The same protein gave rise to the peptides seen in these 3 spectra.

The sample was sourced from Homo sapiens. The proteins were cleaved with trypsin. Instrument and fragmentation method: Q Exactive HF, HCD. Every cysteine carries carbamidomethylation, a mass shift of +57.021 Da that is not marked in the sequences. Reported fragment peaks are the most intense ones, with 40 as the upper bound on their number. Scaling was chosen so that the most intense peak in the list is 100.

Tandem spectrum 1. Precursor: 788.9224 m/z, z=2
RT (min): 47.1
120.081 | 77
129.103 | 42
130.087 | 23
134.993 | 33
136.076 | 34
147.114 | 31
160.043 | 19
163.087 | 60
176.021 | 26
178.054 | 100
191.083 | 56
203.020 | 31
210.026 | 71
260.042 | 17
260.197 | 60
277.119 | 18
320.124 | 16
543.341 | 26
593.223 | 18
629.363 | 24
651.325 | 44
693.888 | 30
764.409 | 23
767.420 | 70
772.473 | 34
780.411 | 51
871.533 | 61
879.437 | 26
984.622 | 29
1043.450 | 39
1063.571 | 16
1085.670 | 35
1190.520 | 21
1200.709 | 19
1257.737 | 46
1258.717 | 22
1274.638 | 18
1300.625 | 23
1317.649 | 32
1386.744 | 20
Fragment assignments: y1 147.11; y2 260.20; y6 772.47; y7 871.53; y8 984.62; y9 1085.67; y9^2+ 543.34; y10 1200.71; y11 1257.74; y11^2+ 629.36; y12 1386.74; y12^2+ 693.89; b1 191.08; b2 320.12; b5 593.22; b11 1317.65; y1-H2O 129.10; y1-NH3 130.09; b11-NH3 1300.63; a1 163.09; prec-NH3^2+ 780.41; Imm-F 120.08
Proposed peptide: [Carbamyl]-FEGDTLVNRIELK
P(correct): 90%
Not ruled out: none close

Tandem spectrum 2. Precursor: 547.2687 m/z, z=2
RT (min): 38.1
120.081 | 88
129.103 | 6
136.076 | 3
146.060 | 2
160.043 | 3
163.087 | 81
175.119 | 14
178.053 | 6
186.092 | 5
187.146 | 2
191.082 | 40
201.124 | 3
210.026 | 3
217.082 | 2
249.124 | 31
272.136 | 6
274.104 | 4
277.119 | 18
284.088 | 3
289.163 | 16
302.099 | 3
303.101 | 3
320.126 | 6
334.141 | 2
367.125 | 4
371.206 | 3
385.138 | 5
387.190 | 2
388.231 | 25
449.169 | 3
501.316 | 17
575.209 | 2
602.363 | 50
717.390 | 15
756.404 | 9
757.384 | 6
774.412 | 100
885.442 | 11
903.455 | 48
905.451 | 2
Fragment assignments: y1 175.12; y2 289.16; y3 388.23; y4 501.32; y5 602.36; y6 717.39; y7 774.41; y8 903.46; b1 191.08; b2 320.13; y2-NH3 272.14; y3-NH3 371.21; y7-H2O 756.40; y7-NH3 757.38; y8-H2O 885.44; b5-H2O 575.21; a1 163.09; internal DT 217.08; internal GDT 274.10; internal EGD-H2O 284.09; internal EGD 302.10; internal GDTL 387.19; Imm-F 120.08
Proposed peptide: [Carbamyl]-FEGDTLVNR
P(correct): 85%
Not ruled out: none close

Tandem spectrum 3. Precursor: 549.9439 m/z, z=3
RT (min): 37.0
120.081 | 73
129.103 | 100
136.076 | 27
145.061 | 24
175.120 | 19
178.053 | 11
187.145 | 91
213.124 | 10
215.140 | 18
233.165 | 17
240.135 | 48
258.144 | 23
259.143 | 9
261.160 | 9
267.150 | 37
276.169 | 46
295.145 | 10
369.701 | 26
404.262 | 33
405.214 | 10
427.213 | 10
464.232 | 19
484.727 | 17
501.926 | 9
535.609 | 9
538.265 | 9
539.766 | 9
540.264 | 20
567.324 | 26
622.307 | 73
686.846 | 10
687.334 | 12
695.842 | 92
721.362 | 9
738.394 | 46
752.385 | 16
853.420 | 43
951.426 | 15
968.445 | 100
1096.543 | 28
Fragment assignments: y1 175.12; y2 276.17; y3 404.26; y4 567.32; y6 738.39; y6^2+ 369.70; y7 853.42; y7^2+ 427.21; y8 968.45; y8^2+ 484.73; y9 1096.54; y10^2+ 622.31; y11^2+ 695.84; y11^3+ 464.23; y12^2+ 752.39; y12^3+ 501.93; b1 145.06; b2 258.14; b3 405.21; y2-NH3 259.14; y6-NH3 721.36; y8-NH3 951.43; y9-H2O^2+ 539.77; y9-NH3^2+ 540.26; y11-H2O^2+ 686.85; y11-NH3^2+ 687.33; b2-H2O 240.14; internal IF-CO 233.17; internal IF 261.16; internal FF-CO 267.15; internal FF 295.15; internal FFKD 538.27; Imm-F 120.08; Imm-Y 136.08
Proposed peptide: [Carbamyl]-TIFFKDDGNYKTR
P(correct): 90%
Not ruled out: none close

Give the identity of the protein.
Green fluorescent protein (GFP, P42212, Aequorea victoria).

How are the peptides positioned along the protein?
TIFFKDDGNYKTR (97-109), FEGDTLVNR (114-122), FEGDTLVNRIELK (114-126).

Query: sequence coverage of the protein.
26 of its 238 residues (11%).